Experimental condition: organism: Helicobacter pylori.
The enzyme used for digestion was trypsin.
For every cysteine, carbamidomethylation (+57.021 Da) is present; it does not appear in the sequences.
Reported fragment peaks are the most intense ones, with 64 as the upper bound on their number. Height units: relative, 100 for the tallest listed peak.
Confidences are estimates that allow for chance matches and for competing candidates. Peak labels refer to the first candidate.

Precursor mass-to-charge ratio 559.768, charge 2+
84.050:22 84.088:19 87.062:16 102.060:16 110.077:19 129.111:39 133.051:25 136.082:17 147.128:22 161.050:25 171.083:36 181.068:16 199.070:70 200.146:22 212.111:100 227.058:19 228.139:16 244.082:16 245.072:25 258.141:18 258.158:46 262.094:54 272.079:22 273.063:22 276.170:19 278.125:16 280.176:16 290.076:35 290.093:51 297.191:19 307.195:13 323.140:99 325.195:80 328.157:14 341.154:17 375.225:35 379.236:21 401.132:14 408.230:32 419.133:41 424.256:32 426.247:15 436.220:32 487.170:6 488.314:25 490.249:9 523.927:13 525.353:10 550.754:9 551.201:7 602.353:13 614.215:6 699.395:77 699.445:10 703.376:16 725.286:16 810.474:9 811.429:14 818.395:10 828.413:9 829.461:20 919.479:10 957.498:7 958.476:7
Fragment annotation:
| m/z | ion |
|---|---|
| 258.14 | y2-H2O |
| 262.09 | a2 |
| 272.08 | b2-H2O |
| 290.08 | b2 |
| 375.23 | y3 |
| 419.13 | b3 |
| 424.26 | internal-PNLV |
| 488.31 | y4 |
| 550.75 | parent-NH3(2+) |
| 602.35 | y5 |
| 699.40 | y6 |
| 725.29 | b6-H2O |
| 811.43 | y7-NH3 |
| 957.50 | y8 |
Match: CEEPNLVEK selected as M+1
Certainty: moderate, 80%
Next best: CEEPDLVEK, very low, 10%
More than one sequence is compatible with the scan.